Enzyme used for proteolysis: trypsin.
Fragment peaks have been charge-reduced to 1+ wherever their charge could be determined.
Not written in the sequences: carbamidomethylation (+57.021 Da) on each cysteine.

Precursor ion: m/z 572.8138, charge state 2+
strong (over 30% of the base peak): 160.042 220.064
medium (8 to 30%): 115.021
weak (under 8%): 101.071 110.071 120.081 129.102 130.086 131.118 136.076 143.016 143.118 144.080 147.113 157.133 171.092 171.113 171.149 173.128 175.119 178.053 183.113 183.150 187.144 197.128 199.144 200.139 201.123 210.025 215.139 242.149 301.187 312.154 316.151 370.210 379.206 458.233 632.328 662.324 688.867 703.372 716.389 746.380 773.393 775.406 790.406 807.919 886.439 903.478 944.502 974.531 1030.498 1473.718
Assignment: SIDLSGSLAPGK [fairly confident, 90%]
Elemental formula: C49H85N13O18; Share of listed intensity explained: 10%; Bond coverage: 5 of 11; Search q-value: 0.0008; Neutral mass: 1143.613 Da
Ions assigned: 147.113 y1, 301.187 y3, 716.389 y8, 944.502 y10, 201.123 b2, 316.151 b3, 129.102 y1-H2O, 130.086 y1-NH3, 183.113 b2-H2O, 173.128 a2